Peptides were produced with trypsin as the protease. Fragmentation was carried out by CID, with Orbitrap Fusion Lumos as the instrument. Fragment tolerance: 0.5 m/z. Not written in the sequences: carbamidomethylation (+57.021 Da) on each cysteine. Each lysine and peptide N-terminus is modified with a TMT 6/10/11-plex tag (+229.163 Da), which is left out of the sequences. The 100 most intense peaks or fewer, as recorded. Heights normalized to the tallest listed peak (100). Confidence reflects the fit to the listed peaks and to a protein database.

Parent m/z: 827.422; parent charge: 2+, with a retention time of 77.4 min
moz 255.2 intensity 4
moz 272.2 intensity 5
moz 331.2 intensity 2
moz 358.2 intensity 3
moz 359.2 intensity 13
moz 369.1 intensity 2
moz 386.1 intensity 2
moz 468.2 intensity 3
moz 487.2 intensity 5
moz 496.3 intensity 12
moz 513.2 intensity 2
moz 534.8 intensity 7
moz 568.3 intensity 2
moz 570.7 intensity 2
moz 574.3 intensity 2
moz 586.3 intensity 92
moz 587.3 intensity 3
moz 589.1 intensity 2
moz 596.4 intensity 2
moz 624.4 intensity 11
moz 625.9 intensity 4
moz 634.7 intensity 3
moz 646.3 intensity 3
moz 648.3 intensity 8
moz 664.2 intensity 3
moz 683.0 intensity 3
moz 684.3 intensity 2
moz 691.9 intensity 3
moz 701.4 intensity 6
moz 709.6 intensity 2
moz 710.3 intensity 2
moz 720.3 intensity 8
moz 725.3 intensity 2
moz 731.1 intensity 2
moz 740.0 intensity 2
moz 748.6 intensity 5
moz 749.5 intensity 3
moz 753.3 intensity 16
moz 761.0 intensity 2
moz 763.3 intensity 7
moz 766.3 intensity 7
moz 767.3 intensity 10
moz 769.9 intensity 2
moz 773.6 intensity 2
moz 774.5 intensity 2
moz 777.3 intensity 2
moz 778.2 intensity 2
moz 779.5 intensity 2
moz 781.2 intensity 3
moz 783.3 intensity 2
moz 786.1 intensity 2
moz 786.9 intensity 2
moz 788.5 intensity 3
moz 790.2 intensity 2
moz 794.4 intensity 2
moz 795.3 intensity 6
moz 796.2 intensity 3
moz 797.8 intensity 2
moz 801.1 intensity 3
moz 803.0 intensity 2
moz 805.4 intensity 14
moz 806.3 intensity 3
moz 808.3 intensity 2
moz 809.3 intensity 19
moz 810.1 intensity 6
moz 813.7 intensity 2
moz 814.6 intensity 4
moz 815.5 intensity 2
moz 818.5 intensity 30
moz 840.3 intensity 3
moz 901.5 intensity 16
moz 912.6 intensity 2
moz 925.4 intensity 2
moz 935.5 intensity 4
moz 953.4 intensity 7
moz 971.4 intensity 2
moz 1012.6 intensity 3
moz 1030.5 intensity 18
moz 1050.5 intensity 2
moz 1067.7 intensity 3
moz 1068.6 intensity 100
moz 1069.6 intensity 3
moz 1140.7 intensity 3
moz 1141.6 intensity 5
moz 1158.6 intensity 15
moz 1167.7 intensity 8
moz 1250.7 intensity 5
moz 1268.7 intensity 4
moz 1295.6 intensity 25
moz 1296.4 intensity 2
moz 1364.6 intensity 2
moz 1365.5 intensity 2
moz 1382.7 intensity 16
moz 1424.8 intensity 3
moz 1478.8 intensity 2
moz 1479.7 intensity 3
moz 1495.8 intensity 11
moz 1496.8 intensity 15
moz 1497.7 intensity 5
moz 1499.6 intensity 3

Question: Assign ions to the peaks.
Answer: 272.2 y2, 386.1 y3, 487.2 y4, 586.3 y5, 701.4 y6, 814.6 y7, 901.5 y8, 1030.5 y9, 1158.6 y10, 1295.6 y11, 359.2 b1, 496.3 b2, 624.4 b3, 753.3 b4, 840.3 b5, 1068.6 b7, 1167.7 b8, 1268.7 b9, 1382.7 b10, 1479.7 b11, 255.2 y2-17, 369.1 y3-17, 568.3 y5-18, 1012.6 y9-18, 1140.7 y10-18, 1141.6 y10-17, 935.5 b6-18, 1364.6 b10-18, 331.2 a1, 596.4 a3, 725.3 a4, 818.5 parent-18^2+, 587.3 y5 M+1, 815.5 y7 M+1, 1069.6 b7 M+1

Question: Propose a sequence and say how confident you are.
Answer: EHQESLDVTNPR
Estimated confidence: 99%
Lower-ranked matches: none found

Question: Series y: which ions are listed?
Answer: y2, y3, y4, y5, y6, y7, y8, y9, y10 and y11.

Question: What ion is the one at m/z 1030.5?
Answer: The ion at m/z 1030.5 is y9, corresponding to the last 9 residues (ESLDVTNPR), charge 1+.